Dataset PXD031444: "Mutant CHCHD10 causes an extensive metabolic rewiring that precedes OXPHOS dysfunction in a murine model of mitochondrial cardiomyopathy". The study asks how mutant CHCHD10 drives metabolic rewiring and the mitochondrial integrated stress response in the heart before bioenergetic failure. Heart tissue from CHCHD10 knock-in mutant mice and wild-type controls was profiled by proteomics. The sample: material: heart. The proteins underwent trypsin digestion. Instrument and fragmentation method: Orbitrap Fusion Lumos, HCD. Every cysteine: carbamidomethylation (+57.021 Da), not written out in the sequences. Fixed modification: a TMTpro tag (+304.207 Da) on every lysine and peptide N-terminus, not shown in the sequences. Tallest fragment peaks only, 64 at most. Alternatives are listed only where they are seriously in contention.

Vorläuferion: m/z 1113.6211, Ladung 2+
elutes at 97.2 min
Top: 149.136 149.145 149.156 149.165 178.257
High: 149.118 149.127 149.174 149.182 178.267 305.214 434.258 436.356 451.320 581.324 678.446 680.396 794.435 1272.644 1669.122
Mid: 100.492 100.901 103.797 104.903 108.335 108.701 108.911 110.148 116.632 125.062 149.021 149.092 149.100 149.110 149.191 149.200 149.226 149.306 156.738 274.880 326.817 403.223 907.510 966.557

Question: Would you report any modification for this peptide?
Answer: No, nothing to report.

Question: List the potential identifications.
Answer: EFVNLYSDYILNK (99%)

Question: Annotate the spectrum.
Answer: intact tag at 305.21; b1+ at 434.26; y1+ at 451.32; b2+ at 581.32; y3+ at 678.45; b3+ at 680.40; b4+ at 794.44; b5+ at 907.51; b8+ at 1272.64

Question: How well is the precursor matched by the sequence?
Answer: m/z (calc) = 1113.6187; error = +2.1 ppm.

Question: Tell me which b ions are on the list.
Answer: b1, b2, b3, b4, b5 and b8.